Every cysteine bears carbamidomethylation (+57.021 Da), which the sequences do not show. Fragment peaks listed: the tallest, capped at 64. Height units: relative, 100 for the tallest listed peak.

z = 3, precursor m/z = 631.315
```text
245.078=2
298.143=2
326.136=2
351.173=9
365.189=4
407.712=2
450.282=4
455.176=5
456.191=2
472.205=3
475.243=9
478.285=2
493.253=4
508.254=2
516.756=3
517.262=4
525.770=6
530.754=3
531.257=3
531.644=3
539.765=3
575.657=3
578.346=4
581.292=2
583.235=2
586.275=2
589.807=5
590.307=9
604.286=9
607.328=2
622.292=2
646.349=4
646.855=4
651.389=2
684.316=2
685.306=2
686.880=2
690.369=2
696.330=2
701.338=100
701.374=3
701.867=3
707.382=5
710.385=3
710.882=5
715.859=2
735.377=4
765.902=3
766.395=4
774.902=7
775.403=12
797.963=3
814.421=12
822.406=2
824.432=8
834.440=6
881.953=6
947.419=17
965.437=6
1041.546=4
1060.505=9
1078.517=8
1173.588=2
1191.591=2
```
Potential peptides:
1) EDVEQIHNILPEYHR, probability 99%
Monoisotopic mass: 1890.9224 Da
Explained intensity: 77%
Cleavages seen: 12 of 14
Fragment annotation:
ion	m/z
y3 +YHR	475.243
y4 +E	604.286
y5 +P	701.338
y5++	351.173
y6 +L	814.421
y6++	407.712
y8 +NI	1041.546
y9++ +H	589.807
y10++ +I	646.349
y11++ +Q	710.385
y12++ +E	774.902
y13++ +V	824.432
y14++ +D	881.953
b2 +ED	245.078
b8	965.437
b9 +I	1078.517
b9++	539.765
b10 +L	1191.591
y4-H2O	586.275
y5-NH3	684.316
y9-NH3++	581.292
y11-H2O++	701.374
y11-NH3++	701.867
y12-H2O++	765.902
y12-NH3++	766.395
b3-H2O	326.136
b4-H2O	455.176
b5-H2O	583.235
b6-H2O	696.330
b8-H2O	947.419
b9-H2O	1060.505
b9-H2O++	530.754
b9-NH3++	531.257
b10-H2O	1173.588
internal DVEQ	472.205
internal QIHN	493.253
internal EQIH	508.254
y10++ 13C	646.855
y12++ 13C	775.403

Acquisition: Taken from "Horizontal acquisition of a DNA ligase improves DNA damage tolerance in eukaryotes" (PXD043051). Derived from Adineta vaga. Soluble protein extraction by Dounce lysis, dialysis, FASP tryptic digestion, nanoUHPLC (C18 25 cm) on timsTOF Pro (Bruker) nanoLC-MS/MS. The sample: material: whole animal soluble protein extract. The proteins had been digested by trypsin. Instrument = timsTOF Pro.